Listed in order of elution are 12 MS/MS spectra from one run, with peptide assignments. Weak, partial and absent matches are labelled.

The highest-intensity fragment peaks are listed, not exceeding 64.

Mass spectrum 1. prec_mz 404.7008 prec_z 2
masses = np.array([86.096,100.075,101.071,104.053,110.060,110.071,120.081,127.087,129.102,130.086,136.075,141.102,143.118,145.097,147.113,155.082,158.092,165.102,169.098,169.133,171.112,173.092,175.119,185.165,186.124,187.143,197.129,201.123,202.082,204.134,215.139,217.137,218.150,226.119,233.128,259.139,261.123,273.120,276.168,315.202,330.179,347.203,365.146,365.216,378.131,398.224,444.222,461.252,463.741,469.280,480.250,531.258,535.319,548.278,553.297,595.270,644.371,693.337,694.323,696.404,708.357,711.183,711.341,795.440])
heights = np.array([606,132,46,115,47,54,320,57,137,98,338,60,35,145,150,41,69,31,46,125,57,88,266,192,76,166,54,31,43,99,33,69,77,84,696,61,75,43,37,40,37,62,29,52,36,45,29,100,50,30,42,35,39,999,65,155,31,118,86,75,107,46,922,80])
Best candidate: PYSNATR [0.99]
Modified residues: none; Chemical formula: C34H53N11O12; Backbone bonds with an ion: 5 of 6; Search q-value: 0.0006; Precursor neutral mass: 807.387 Da; Order taken from the database: S3-N4
Marked peaks:
175.119  y1+
276.168  y2+
347.203  y3+
548.278  y5+
711.341  y6+
261.123  b2+
158.092  y1-NH3+
259.139  y2-NH3+
330.179  y3-NH3+
444.222  y4-NH3+
693.337  y6-H2O+
233.128  a2+
145.097  AT-CO internal
155.082  AT-H2O internal
173.092  AT internal
202.082  SN internal
273.120  SNA internal
365.146  YSN internal
136.075  imm. Y

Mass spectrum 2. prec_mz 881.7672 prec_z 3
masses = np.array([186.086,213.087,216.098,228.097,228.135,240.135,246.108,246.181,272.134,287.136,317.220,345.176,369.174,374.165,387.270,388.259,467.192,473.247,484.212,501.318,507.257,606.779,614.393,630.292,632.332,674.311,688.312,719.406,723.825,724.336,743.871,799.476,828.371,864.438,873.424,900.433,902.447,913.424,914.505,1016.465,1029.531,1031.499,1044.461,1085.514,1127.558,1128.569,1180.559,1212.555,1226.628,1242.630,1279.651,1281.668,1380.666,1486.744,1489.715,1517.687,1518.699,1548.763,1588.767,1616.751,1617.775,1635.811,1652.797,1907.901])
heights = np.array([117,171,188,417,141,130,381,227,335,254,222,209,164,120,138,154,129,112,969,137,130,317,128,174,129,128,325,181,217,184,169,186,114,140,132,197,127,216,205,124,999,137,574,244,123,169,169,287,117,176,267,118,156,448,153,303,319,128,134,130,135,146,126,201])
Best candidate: SSAVQPAAEQGEPYVVQHMVVSGDR isolated at M+2 [0.85]; else SSAVQPAAEQ(deam)GEPYVVQHMVVSGDR isolated at M+1 [0.05]
Either deamidation, or the instrument picked a heavier isotope.
Modified residues: none; Chemical formula: C112H177N33O39S; Backbone bonds with an ion: 7 of 24; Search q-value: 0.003; Precursor neutral mass: 2642.280 Da (M+2 peak); Order taken from the database: S1-A3, Q5-E12, P13-Y14, V16-Q17, H18-M19, V20-R25
Marked peaks, taking the likeliest candidate:
632.332  y6+
900.433  y8+
1127.558  y10+
1226.628  y11+
1486.744  y13+
743.871  y13++
246.108  b3+
345.176  b4+
272.134  y2-H2O+
228.097  b3-H2O+
1128.569  y10+ isotope

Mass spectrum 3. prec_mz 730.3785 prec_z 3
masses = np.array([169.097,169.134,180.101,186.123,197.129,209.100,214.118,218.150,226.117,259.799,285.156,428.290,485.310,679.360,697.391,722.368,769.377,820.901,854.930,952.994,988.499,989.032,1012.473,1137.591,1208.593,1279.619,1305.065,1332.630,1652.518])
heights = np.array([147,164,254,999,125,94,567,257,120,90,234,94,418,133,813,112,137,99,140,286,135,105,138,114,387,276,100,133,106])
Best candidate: NVAPVDVSRDPLNDPN(deam)GPLAK [0.90]
Modified residues: deamidation on N16; Chemical formula: C94H153N27O33; Backbone bonds with an ion: 7 of 20; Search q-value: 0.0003; Precursor neutral mass: 2188.114 Da; Order taken from the database: N1-V2, P4-V5, D6-D14, P15-N16, P18-L19, A20-K21
Marked peaks:
218.150  y2+
428.290  y4+
485.310  y5+
697.391  y7+
854.930  y16++
952.994  y18++
988.499  y19++
214.118  b2+
285.156  b3+
186.123  a2+
169.097  AP internal
169.134  PV-CO internal
197.129  PV internal

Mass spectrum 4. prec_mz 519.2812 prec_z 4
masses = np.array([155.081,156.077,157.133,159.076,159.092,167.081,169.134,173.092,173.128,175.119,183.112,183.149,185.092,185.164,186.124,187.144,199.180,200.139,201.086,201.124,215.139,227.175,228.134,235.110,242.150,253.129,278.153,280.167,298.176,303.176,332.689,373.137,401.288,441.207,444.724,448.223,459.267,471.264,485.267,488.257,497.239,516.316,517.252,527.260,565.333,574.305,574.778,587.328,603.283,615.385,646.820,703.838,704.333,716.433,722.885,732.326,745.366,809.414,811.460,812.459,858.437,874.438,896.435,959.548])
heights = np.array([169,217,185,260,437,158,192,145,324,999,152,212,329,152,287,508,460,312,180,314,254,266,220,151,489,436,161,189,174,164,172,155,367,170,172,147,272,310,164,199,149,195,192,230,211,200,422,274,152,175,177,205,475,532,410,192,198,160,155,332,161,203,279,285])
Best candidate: TKTEIGDAEIDK(cam)TVDILR [0.25]; else (cam)-TKTEIGDAEIDKTVDILR [0.05]
The fragments leave the site open.
Precursor neutral mass: 2073.096 Da
Marked peaks, taking the likeliest candidate:
175.119  y1+
401.288  y3+
516.316  y4+
615.385  y5+
716.433  y6+
565.333  y9++
722.885  y12++
745.366  b7+

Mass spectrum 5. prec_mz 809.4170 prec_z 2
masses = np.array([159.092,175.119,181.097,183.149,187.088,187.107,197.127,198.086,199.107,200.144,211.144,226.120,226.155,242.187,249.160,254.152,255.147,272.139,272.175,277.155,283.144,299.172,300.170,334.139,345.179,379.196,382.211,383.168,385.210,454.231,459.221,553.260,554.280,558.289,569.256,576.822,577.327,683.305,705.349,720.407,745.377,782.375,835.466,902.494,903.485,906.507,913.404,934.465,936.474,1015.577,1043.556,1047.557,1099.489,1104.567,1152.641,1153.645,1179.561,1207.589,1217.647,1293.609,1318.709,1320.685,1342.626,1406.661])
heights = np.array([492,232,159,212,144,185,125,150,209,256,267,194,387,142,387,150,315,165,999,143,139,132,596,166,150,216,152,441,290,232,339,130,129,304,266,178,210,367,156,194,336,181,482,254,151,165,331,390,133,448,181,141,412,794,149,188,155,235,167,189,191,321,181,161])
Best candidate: GGAGGTIGLTQFVNTD(-h2o)K [0.50]; else GGAGGTIGLTQFVNT(-h2o)DK [0.40]
The fragments leave the site open.
Precursor neutral mass: 1616.819 Da
Marked peaks, taking the likeliest candidate:
345.179  y3+
459.221  y4+
558.289  y5+
705.349  y6+
934.465  y8+
1047.557  y9+
1104.567  y10+
1217.647  y11+
1318.709  y12+
226.120  y2-H2O+
383.168  b6-H2O+

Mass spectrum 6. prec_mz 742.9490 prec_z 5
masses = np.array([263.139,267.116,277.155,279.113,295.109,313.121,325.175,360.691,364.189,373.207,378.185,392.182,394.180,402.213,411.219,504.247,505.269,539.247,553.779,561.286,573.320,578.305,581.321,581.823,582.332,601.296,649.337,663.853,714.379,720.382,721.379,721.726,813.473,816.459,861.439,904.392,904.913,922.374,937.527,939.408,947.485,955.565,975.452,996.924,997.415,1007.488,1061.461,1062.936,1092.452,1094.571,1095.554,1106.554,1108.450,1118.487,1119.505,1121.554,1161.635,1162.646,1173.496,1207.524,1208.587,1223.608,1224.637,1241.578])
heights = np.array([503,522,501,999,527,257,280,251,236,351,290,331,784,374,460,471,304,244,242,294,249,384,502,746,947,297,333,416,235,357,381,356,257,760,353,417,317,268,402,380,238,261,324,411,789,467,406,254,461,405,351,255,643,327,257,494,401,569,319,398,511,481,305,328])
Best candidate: HAAGAAVAATDAVIAGELEN(deam)AFC(cam)C(cam)ARPPGHHAEPDR [0.40]
Precursor neutral mass: 3709.709 Da
Marked peaks:
939.408  y16++
996.924  y17++
1061.461  y18++
578.305  b7+
649.337  b8+
325.175  b8++
720.382  b9+
360.691  b9++
411.219  b10++
1007.488  b12+
504.247  b12++
1106.554  b13+
553.779  b13++
1173.496  y20-H2O++
402.213  b10-H2O++

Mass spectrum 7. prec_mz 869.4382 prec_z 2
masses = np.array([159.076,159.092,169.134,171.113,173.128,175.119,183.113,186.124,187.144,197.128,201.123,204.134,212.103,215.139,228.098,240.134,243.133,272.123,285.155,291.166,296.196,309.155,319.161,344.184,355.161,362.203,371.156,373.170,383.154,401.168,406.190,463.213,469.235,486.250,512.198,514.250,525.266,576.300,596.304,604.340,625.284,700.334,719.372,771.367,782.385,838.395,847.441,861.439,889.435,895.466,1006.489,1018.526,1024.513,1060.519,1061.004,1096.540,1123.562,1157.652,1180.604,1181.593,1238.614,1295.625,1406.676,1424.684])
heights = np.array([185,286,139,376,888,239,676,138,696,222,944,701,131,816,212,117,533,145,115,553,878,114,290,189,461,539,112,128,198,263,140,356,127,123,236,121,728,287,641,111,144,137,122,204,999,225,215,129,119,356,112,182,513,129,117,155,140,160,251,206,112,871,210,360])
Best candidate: VTLEN(deam)GVEIWAYASGK [0.98]
Modified residues: deamidation on N5; Chemical formula: C79H120N18O26; Backbone bonds with an ion: 11 of 15; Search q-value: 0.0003; Precursor neutral mass: 1736.862 Da; Order taken from the database: V1-T2, L3-E4, G6-V7, G15-K16
Marked peaks:
204.134  y2+
291.166  y3+
362.203  y4+
525.266  y5+
596.304  y6+
782.385  y7+
895.466  y8+
1024.513  y9+
1180.604  y11+
1295.625  y12+
201.123  b2+
186.124  y2-H2O+
183.113  b2-H2O+
296.196  b3-H2O+
173.128  a2+
159.076  AS internal
187.144  TL-CO internal
197.128  TL-H2O internal
215.139  TL internal
243.133  LE internal
272.123  N(deam)GV internal
344.184  TLE internal
401.168  EN(deam)GV internal
159.092  imm. W

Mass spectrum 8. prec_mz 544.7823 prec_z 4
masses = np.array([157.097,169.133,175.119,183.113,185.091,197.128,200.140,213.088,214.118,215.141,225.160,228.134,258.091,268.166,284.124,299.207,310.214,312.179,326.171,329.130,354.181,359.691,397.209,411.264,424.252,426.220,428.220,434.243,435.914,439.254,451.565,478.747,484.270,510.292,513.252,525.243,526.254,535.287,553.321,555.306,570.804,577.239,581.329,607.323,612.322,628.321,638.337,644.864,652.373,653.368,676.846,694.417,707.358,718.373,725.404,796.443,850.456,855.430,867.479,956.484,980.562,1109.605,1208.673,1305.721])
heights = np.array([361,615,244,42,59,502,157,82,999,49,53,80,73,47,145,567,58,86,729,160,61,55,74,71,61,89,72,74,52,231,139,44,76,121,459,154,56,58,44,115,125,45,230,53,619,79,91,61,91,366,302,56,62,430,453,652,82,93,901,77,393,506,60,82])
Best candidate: PC(cam)APVLSVPDALTHPHTAHR [0.99]
Modified residues: carbamidomethylation on C2; Chemical formula: C95H150N30O27S; Backbone bonds with an ion: 14 of 19; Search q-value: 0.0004; Precursor neutral mass: 2175.100 Da; Order taken from the database: P1-C2, P4-V5, S7-V8, P15-H16, T17-A18
Marked peaks:
175.119  y1+
312.179  y2+
484.270  y4+
718.373  y6+
359.691  y6++
855.430  y7+
428.220  y7++
956.484  y8+
478.747  y8++
535.287  y9++
570.804  y10++
628.321  y11++
676.846  y12++
451.565  y12+++
258.091  b2+
329.130  b3+
525.243  b5+
638.337  b6+
707.358  b7-H2O+

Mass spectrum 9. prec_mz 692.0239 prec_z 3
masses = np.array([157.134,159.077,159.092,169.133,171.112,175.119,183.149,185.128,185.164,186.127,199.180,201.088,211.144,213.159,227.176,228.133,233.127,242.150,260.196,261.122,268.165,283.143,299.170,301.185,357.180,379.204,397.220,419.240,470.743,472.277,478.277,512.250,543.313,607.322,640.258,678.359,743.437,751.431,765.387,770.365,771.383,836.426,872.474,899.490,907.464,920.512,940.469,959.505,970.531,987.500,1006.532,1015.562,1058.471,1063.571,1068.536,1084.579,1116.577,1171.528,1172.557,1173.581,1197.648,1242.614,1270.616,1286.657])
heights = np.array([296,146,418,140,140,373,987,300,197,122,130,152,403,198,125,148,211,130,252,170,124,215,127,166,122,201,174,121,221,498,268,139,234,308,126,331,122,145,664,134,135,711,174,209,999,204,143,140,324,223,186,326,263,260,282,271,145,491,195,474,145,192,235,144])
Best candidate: LLQDN(deam)GQIGAGVAASAEVFGR [0.90]
Modified residues: deamidation on N5; Chemical formula: C89H144N26O31; Backbone bonds with an ion: 12 of 20; Precursor neutral mass: 2073.050 Da; Order taken from the database: Q3-Q7, I8-G9, A10-G11, F19-G20
Marked peaks:
175.119  y1+
379.204  y3+
478.277  y4+
607.322  y5+
678.359  y6+
765.387  y7+
836.426  y8+
907.464  y9+
1006.532  y10+
227.176  b2+
770.365  b7+
940.469  b9+
1068.536  b11+
1116.577  y12-H2O+
199.180  a2+
228.133  AGV internal
242.150  IGA internal
299.170  GQI internal
357.180  LQD internal

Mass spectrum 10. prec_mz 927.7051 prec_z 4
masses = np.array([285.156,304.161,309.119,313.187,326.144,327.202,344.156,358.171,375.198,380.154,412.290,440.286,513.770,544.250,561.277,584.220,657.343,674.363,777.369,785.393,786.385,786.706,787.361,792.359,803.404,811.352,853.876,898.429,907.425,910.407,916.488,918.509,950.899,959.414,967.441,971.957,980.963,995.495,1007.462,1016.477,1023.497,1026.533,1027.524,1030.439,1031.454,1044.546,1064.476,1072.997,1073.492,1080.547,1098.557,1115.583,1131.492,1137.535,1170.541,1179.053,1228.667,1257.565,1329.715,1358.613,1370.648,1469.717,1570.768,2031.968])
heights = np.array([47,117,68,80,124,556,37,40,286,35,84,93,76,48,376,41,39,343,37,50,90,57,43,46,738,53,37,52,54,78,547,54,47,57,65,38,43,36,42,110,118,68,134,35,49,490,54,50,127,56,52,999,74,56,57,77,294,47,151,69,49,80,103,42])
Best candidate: unidentified
Precursor neutral mass: 3706.791 Da

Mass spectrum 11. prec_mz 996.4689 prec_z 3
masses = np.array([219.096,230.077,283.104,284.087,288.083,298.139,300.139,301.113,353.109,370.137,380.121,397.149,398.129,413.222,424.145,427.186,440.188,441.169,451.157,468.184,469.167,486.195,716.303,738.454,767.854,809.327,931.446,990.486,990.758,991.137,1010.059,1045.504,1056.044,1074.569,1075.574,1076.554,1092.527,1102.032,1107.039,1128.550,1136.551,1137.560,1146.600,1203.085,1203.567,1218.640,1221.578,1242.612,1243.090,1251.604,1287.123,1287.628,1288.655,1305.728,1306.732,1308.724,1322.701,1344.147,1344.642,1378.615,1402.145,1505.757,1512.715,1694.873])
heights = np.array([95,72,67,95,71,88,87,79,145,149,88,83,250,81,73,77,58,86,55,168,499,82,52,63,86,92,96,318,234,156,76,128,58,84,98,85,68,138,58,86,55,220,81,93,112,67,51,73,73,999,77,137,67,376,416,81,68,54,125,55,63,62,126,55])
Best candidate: unassigned
Precursor neutral mass: 2986.385 Da

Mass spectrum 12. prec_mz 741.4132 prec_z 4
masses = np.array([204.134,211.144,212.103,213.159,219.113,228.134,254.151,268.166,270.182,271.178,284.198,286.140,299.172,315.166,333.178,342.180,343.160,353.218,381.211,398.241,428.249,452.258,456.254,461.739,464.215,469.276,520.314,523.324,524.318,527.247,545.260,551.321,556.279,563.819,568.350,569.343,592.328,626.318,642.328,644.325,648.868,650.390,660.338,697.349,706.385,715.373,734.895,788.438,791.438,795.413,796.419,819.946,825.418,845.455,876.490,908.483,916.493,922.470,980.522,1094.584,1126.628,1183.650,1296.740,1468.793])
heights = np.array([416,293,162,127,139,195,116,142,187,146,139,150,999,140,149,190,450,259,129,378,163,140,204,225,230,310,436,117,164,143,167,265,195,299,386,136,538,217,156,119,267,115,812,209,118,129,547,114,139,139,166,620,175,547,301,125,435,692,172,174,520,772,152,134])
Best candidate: ANLVAVVTN(deam)GTAVLGLGDIGPLAGKPVMEGK [0.90]
Modified residues: deamidation on N9; Chemical formula: C131H224N34O41S; Backbone bonds with an ion: 19 of 30; Precursor neutral mass: 2961.624 Da; Order taken from the database: A1-L3, V7-V13, P21-L22, P26-V27, G30-K31
Marked peaks:
204.134  y2+
333.178  y3+
464.215  y4+
660.338  y6+
788.438  y7+
845.455  y8+
916.493  y9+
1126.628  y11+
563.819  y11++
1183.650  y12+
592.328  y12++
1296.740  y13+
648.868  y13++
706.385  y14++
1468.793  y15+
734.895  y15++
791.438  y16++
819.946  y17++
876.490  y18++
299.172  b3+
398.241  b4+
469.276  b5+
568.350  b6+
315.166  y3-H2O+
642.328  y6-H2O+
381.211  b4-NH3+
551.321  b6-NH3+
650.390  b7-NH3+
1094.584  b12-H2O+
271.178  a3+
211.144  PL internal
213.159  LV internal
228.134  NL internal
268.166  IGP internal
270.182  VAV internal
284.198  LVA internal
286.140  LGD internal
343.160  GLGD internal

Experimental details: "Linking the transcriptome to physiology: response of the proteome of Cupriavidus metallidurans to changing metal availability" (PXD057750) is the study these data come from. Source organism: Cupriavidus metallidurans CH34. Recorded for this sample: medium: Tris-buffered mineral salt medium with sodium gluconate. Peptides were produced with trypsin as the protease. Instrument used: Orbitrap Exploris 480. Fragmentation used: HCD.